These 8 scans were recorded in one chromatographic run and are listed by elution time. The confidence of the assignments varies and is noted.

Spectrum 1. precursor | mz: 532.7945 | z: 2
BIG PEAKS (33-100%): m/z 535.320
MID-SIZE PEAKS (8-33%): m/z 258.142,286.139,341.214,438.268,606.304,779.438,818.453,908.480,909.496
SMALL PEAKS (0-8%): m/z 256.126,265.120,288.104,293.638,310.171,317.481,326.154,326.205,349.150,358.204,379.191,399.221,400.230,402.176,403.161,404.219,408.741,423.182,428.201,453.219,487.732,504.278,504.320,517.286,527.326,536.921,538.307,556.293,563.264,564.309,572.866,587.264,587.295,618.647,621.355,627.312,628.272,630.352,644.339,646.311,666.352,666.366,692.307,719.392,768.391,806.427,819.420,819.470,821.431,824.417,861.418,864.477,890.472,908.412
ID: unassigned

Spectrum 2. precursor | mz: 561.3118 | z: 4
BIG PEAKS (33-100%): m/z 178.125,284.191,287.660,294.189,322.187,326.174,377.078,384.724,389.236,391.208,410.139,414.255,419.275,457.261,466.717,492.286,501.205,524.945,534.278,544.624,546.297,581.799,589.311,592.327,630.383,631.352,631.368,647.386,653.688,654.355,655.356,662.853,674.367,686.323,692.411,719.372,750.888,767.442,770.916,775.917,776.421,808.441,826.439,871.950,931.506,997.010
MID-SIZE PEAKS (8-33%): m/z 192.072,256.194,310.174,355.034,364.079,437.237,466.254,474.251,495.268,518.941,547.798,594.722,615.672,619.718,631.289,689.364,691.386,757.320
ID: [Carbamidomethyl]-LLAHVTLELQHYHQLLEK, probability 0.70; alternatively LLAH[Carbamidomethyl]VTLELQHYHQLLEK, probability 0.10
Annotation under the best match: 767.442 (y6) | 630.383 (y5) | 826.439 (y13 2+) | 389.236 (y3) | 492.286 (b4) | 653.688 (y16 3+) | 322.187 (LAH internal) | 776.421 (y12 2+ iso1) | 534.278 (y8 2+) | 719.372 (y11 2+) | 457.261 (TLEL internal) | 692.411 (b6) | 775.917 (y12 2+) | 589.311 (y9-H2O 2+) | 691.386 (y17 3+)

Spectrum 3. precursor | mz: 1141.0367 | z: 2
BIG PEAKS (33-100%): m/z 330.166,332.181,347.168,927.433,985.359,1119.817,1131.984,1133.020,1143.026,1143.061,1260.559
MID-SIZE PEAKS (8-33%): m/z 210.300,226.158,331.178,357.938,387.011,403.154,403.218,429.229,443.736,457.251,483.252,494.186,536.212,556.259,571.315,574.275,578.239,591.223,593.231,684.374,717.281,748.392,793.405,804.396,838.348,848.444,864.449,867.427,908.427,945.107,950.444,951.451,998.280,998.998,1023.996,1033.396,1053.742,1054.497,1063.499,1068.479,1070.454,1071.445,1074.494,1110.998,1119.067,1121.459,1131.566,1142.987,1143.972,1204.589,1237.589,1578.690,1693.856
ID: [Carbamidomethyl]-VPEPEALDLPDDLNLDSEDK, probability 0.35
Annotation: 1260.559 (y11) | 226.158 (a2) | 1054.497 (y19-NH3 2+) | 793.405 (b7) | 593.231 (y5) | 908.427 (b8)

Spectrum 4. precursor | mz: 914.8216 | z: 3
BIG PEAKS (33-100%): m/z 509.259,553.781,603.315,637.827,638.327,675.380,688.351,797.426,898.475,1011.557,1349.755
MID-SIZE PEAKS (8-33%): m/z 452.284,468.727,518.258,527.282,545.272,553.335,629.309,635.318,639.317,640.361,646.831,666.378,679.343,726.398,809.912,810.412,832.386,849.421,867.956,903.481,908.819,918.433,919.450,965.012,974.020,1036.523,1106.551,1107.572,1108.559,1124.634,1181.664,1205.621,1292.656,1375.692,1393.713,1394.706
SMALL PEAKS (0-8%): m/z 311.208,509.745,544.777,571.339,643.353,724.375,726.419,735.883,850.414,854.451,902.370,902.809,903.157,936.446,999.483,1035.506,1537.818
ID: no reliable match

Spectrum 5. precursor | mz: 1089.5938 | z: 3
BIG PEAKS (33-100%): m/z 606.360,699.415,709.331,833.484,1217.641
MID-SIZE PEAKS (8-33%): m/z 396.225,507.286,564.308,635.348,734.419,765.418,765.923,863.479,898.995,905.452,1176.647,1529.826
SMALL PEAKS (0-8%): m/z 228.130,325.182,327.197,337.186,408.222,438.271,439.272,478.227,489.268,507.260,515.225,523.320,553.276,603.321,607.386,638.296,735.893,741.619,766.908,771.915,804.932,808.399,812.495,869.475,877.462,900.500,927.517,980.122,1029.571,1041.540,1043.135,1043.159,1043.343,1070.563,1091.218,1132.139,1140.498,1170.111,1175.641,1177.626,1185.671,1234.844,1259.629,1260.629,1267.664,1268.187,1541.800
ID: [Carbamidomethyl]-VAPAPAAVVPPTGPGMAPVPTGVFTDIPISNIR, probability 0.70
Annotation: 833.484 (b9) | 1217.641 (y24 2+) | 699.415 (y6) | 734.419 (b8) | 1529.826 (y14) | 765.923 (y14 2+ iso1) | 765.418 (y14 2+) | 863.479 (y16 2+) | 635.348 (b7) | 396.225 (b4) | 564.308 (b6) | 898.995 (y17 2+) | 228.130 (b2) | 1185.671 (b13) | 812.495 (y7) | 1541.800 (b17) | 927.517 (y8) | 489.268 (y4) | 337.186 (APAP internal) | 408.222 (PAPAA internal) | 1175.641 (y10) | 438.271 (PAAVV internal) | 325.182 (b3) | 553.276 (PGMAPV internal) | 1041.540 (y20 2+)

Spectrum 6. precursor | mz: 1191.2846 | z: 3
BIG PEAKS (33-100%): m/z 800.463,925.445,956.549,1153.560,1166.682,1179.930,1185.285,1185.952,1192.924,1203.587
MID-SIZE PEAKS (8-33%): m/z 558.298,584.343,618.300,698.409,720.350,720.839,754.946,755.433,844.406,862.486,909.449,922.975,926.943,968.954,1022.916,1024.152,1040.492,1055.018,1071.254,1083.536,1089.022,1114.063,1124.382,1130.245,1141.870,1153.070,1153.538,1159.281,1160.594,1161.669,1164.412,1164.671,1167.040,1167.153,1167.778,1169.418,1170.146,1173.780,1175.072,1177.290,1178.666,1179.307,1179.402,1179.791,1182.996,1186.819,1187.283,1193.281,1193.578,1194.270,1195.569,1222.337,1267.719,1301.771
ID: unknown

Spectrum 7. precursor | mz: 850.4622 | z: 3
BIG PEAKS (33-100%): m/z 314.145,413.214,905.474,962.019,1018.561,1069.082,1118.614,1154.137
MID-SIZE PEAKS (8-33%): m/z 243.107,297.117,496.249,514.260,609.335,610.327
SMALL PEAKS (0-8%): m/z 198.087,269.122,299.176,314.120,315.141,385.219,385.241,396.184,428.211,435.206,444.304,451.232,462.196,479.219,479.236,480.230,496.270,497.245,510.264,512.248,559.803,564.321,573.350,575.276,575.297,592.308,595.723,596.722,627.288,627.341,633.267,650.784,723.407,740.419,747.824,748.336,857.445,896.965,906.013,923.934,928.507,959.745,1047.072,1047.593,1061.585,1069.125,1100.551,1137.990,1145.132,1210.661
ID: [Carbamidomethyl]-GQAVTLLPFFTSLTGGSLEELRR, probability 0.35
Annotation: 1069.082 (y19 2+) | 905.474 (y16 2+) | 314.145 (b3) | 1154.137 (y21 2+) | 1118.614 (y20 2+) | 962.019 (y17 2+) | 413.214 (b4) | 1018.561 (y18 2+) | 243.107 (b2) | 496.249 (b5-H2O) | 609.335 (b6-H2O) | 610.327 (b6-NH3) | 297.117 (b3-NH3) | 514.260 (b5) | 627.341 (b6) | 385.219 (a4) | 740.419 (b7) | 385.241 (AVTL internal) | 1145.132 (y21-H2O 2+) | 896.965 (y16-NH3 2+) | 723.407 (b7-NH3) | 1100.551 (y10-NH3) | 444.304 (y3) | 573.350 (y4) | 396.184 (b4-NH3)

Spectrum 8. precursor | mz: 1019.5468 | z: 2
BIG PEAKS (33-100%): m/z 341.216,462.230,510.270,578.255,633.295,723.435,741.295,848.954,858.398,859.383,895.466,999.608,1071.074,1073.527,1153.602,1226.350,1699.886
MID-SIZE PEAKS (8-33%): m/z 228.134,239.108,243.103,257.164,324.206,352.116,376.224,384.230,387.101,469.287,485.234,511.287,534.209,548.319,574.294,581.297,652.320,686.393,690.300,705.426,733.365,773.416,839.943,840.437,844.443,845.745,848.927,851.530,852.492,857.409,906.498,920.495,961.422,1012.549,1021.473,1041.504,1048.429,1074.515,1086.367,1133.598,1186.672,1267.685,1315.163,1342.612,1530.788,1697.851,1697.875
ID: NLLPATLQLIDTYASFTR as its M+1 isotope, probability 0.25; alternatively NLLPATLQ[Deamidated]LIDTYASFTR, probability 0.20
Annotation under the best match: 848.954 (y15 2+) | 341.216 (b3) | 1073.527 (y9) | 723.435 (b7) | 510.270 (y4) | 581.297 (y5) | 228.134 (b2) | 840.437 (y15-NH3 2+) | 705.426 (b7-H2O) | 511.287 (PATLQ internal) | 839.943 (y15-H2O 2+)

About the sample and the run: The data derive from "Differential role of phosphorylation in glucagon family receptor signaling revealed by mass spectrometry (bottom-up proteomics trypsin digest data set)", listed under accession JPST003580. The biological source of the sample is Homo sapiens. Enzyme used for proteolysis: trypsin.